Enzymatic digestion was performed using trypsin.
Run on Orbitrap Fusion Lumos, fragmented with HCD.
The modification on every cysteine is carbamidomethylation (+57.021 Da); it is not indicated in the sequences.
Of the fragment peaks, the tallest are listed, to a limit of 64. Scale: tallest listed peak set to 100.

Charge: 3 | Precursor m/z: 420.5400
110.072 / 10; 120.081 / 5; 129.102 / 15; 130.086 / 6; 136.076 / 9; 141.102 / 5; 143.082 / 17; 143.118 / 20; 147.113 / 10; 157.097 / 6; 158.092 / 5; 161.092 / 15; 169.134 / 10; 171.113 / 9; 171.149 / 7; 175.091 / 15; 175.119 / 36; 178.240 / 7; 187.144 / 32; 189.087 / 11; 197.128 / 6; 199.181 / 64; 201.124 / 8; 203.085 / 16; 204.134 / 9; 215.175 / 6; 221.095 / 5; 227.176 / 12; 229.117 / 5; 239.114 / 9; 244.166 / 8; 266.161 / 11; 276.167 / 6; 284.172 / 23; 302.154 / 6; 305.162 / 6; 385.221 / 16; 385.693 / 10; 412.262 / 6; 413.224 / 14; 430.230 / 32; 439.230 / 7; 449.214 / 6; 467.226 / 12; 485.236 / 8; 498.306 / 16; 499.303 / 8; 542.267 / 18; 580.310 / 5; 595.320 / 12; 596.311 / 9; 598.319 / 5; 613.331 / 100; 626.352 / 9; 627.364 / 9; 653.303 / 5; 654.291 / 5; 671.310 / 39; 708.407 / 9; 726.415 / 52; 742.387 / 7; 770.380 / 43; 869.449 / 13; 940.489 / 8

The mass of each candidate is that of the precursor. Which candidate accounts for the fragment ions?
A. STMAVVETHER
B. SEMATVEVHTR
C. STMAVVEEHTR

Answer: C

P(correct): 99%
Ion assignments:
* 770.380 = y(6)
* 671.310 = y(5)
* 175.119 = y(1)
* 542.267 = y(4)
* 161.092 = a(2)
* 413.224 = y(3)
* 869.449 = y(7)
* 189.087 = b(2)
* 110.072 = Imm-H
* 385.693 = y(6)++
* 940.489 = y(8)
* 276.167 = y(2)
* 302.154 = internal-MAV
* 653.303 = y(5)-H2O
* 158.092 = y(1)-NH3
* 654.291 = y(5)-NH3